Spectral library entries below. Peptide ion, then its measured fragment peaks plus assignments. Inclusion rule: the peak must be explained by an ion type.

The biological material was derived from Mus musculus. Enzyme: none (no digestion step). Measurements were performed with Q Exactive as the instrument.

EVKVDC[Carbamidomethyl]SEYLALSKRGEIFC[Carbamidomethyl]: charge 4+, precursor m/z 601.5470
102.055 29 a(1)
120.081 43 immonium F
133.043 28 immonium C(cam)
136.075 74 immonium Y
157.133 11 int. LA-CO
179.048 68 y(1)
185.128 7 int. LA
199.071 9 int. SE-H2O
201.123 18 a(2)
211.107 5 b(2)-H2O
217.081 8 int. SE
229.118 6 b(2)
265.117 4 int. EY-CO
277.153 14 b(5)-H2O++
293.112 5 int. EY
326.116 24 y(2)
339.202 5 b(3)-H2O
348.191 8 int. YLA
380.145 3 int. SEY
438.271 15 b(4)-H2O
553.296 29 b(5)-H2O
713.319 11 b(6)-H2O
781.364 4 y(6)
784.388 6 y(13)-H2O++
909.459 4 y(7)
929.394 11 b(8)-H2O
978.465 3 y(8)-H2O
996.485 21 y(8)
1092.463 3 b(9)-H2O
1109.570 23 y(9)
1180.607 68 y(10)
1293.694 71 y(11)
1456.756 100 y(12)
1585.801 38 y(13)
1672.823 28 y(14)
Chance of being right: 99%

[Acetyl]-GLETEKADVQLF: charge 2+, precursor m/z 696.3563
101.071 30 immonium Q
102.055 22 immonium E
120.081 100 immonium F
166.086 36 y(1)
213.123 30 b(2)
279.170 35 y(2)
342.165 19 b(3)
389.218 6 y(3)-H2O
425.202 13 b(4)-H2O
443.212 12 b(4)
548.270 5 b(10)-H2O++
554.244 20 b(5)-H2O
572.255 5 b(5)
700.350 4 b(6)
753.374 7 b(7)-H2O
771.380 8 b(7)
868.401 10 b(8)-H2O
886.413 71 b(8)
957.479 5 a(9)
967.473 4 b(9)-H2O
985.479 15 b(9)
1095.528 11 b(10)-H2O
1113.536 20 b(10)
Chance of being right: 99%

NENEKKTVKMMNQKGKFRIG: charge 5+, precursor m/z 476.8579
101.071 2 immonium Q
102.056 14 immonium E
104.053 4 immonium M
120.081 7 immonium F
173.128 6 int. TV-CO
201.123 2 int. TV
216.098 5 a(2)
226.082 5 b(2)-H2O
243.110 1 int. NQ
244.092 4 b(2)
257.197 2 int. KK
345.225 2 y(3)
492.292 14 y(4)
620.391 7 y(5)
677.408 36 y(6)
710.872 2 y(12)-NH3++
1047.609 14 y(9)
1178.647 30 y(10)
1292.654 7 y(11)-NH3
1309.685 52 y(11)
1420.764 10 y(12)-NH3
1437.777 51 y(12)
1536.835 5 y(13)
1637.890 37 y(14)
1894.073 12 y(16)
2005.100 6 y(17)-H2O
2120.125 34 y(18)-NH3
2137.171 54 y(18)
2248.200 100 y(19)-H2O
2266.215 32 y(19)
Chance of being right: 99%